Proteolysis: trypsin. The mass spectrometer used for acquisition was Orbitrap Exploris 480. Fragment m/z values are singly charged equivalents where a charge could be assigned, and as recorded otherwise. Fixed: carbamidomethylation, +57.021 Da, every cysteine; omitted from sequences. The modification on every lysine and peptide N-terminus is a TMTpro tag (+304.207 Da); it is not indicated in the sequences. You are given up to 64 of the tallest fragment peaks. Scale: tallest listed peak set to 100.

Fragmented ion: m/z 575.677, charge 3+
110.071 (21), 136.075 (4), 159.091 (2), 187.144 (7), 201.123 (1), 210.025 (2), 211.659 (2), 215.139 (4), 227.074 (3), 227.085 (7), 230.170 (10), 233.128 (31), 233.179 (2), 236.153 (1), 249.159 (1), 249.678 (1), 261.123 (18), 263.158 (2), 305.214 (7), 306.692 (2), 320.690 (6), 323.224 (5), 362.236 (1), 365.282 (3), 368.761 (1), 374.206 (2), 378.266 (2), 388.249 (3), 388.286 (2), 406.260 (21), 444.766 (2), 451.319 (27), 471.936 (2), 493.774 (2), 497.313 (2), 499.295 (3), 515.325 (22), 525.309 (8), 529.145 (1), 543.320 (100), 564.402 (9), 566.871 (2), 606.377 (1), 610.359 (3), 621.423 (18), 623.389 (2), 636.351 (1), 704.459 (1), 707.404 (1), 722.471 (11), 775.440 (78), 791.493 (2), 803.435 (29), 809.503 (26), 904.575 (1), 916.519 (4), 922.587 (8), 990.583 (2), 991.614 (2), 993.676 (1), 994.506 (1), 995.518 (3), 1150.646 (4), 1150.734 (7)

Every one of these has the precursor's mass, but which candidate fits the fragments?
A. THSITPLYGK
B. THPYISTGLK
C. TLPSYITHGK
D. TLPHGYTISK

The answer is B. Looking at matched b and y ions, we get 3 for A, 11 for B, 2 for C and 2 for D.

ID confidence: 99%
Fragment matches: immonium H (110.07), immonium Y (136.08), IS internal (201.12), PY-CO internal (233.13), PY internal (261.12), b2-H2O++ (263.16), cleaved tag (305.21), b3++ (320.69), PYI internal (374.21), a1+ (378.27), b1+ (406.26), y1+ (451.32), a2+ (515.33), b2-H2O+ (525.31), b2+ (543.32), y2+ (564.40), y3+ (621.42), y4-H2O+ (704.46), y4+ (722.47), a4+ (775.44), y5-H2O+ (791.49), b4+ (803.44), y5+ (809.50), y6-H2O+ (904.58), b5+ (916.52), y6+ (922.59)